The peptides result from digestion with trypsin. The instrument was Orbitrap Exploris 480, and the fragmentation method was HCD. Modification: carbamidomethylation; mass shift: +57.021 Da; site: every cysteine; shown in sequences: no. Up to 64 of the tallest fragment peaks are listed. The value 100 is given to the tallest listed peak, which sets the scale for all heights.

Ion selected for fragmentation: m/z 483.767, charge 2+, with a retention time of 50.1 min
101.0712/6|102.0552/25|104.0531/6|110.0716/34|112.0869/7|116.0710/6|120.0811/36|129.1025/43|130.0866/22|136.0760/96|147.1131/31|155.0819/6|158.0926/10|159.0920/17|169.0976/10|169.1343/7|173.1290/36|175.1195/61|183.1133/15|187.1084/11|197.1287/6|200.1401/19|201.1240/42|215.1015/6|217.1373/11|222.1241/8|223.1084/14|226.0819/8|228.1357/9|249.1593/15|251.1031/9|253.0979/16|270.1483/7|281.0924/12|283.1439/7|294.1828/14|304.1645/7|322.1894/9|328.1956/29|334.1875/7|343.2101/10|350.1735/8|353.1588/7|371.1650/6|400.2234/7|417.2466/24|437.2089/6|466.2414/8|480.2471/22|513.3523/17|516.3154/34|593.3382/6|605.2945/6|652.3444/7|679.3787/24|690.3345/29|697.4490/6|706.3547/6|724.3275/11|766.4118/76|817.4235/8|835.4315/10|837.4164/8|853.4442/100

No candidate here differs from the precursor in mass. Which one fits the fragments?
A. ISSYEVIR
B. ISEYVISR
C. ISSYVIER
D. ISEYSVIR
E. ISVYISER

Answer C: ISSYVIER.

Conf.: high
Fragment assignments: 175.1195 (y_1); 304.1645 (y_2); 417.2466 (y_3); 516.3154 (y_4); 679.3787 (y_5); 766.4118 (y_6); 853.4442 (y_7); 201.1240 (b_2); 158.0926 (y_1-17); 400.2234 (y_3-17); 835.4315 (y_7-18); 183.1133 (b_2-18); 270.1483 (b_3-18); 173.1290 (a_2); 223.1084 (int(SY-28)); 251.1031 (int(SY)); 350.1735 (int(SYV)); 102.0552 (E immonium); 112.0869 (R-17 immonium); 136.0760 (Y immonium)